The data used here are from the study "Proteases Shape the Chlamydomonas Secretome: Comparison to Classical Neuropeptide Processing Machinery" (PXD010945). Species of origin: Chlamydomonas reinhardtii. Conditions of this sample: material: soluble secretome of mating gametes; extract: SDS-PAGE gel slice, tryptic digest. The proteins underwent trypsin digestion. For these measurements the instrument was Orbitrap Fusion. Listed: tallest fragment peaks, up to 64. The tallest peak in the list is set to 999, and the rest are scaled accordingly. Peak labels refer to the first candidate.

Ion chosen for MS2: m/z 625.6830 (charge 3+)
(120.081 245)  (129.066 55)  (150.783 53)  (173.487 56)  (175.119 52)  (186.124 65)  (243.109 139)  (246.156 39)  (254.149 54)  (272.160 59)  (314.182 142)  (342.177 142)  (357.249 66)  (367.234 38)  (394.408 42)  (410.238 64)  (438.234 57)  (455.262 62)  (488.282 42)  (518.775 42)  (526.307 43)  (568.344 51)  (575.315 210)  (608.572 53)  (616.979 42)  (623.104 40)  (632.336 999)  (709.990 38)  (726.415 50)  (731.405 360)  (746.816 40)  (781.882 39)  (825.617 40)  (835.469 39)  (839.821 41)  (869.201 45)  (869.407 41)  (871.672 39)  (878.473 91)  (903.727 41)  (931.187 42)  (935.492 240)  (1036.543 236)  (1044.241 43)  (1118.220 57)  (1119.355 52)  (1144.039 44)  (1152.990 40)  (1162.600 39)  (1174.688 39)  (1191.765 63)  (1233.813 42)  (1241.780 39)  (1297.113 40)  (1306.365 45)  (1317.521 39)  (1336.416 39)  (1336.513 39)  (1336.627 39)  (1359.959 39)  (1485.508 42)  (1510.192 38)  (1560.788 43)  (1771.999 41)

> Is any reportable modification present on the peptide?
None.

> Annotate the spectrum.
{"175.119": "y1", "246.156": "y2", "488.282": "y4", "575.315": "y5", "632.336": "y6", "731.405": "y7", "878.473": "y8", "935.492": "y9", "1036.543": "y10", "518.775": "y10 2+", "129.066": "b2", "243.109": "b3", "342.177": "b4", "455.262": "b5", "568.344": "b6", "726.415": "b8", "438.234": "b5-NH3", "314.182": "a4", "254.149": "int(LTG-H2O)", "272.160": "int(LTG)", "120.081": "Imm-F"}

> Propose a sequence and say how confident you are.
GANVLLTGITGFVGSELAR (99%)

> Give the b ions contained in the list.
b2, b3, b4, b5, b6 and b8.

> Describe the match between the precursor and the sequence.
The theoretical m/z is 625.6827, which gives an error of +0.5 ppm.

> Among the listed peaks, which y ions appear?
y1, y2, y4, y5, y6, y7, y8, y9 and y10.